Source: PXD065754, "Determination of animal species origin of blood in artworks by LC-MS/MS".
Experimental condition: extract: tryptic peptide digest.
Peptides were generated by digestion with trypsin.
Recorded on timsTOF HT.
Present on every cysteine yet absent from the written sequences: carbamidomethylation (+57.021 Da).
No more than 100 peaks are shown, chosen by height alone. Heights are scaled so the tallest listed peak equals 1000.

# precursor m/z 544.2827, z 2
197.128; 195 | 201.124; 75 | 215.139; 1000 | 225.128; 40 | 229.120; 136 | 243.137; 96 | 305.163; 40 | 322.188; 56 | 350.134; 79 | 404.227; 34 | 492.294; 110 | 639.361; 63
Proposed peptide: EGYVFGLFR (confidence 99%)
Mods: none
Monoisotopic mass: 1086.5498 Da
Precursor error: +0.9 ppm
Intensity explained: 18%
Bond coverage: 4 of 8
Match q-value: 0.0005
Residues whose order the peaks leave open: E1-Y3, G6-L7, F8-R9
Peak assignments: y2-NH3 (305.163); y2 (322.188); b3 (350.134); y4 (492.294); y5 (639.361)